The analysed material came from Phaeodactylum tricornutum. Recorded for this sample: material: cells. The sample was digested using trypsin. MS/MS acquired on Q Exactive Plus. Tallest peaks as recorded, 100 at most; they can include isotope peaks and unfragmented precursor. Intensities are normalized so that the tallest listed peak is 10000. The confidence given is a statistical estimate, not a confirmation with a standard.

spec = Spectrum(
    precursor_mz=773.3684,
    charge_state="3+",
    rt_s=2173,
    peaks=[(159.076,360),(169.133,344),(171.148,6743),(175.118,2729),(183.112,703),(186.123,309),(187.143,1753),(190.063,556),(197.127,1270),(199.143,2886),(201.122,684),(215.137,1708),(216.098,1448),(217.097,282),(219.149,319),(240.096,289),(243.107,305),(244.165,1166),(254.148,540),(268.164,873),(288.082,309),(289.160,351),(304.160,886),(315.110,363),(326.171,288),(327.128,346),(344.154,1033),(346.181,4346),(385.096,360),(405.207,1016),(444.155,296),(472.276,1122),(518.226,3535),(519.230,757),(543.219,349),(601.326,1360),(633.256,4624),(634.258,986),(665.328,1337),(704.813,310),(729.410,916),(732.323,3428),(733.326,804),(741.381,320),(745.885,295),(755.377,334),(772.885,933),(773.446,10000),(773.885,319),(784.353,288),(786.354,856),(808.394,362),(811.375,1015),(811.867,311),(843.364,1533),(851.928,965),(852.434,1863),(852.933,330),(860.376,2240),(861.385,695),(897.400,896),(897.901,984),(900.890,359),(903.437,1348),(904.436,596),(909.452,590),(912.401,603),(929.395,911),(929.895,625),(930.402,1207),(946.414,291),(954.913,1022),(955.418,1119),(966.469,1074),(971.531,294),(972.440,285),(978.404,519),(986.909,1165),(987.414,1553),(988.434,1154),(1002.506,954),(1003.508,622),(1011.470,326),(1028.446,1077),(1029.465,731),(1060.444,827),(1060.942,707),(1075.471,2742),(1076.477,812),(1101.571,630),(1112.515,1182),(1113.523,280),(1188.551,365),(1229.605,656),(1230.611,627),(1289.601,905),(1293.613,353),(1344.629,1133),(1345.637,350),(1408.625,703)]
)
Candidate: LTASADNQEVTISQQVDGD(cam)NR [toss-up, 60%] or none of these [toss-up, 40%]
Precursor neutral mass: 2317.083 Da
Fragment assignments:
y1	175.118
a2	187.143
b2-H2O	197.127
b2	215.137
b3-H2O	268.164
y2	289.160
int SQQ	344.154
y4	518.226
y4 iso1	519.230
y5	633.256
y5 iso1	634.258
y6	732.323
y6 iso1	733.326
y7-NH3	843.364
y7	860.376
y7 iso1	861.385
b9-H2O	912.401
b9	930.402
y8	988.434
b10-H2O	1011.470
b10	1029.465
y9	1075.471
y9 iso1	1076.477
b11-H2O	1112.515
b11-H2O iso1	1113.523
y10	1188.551
y11	1289.601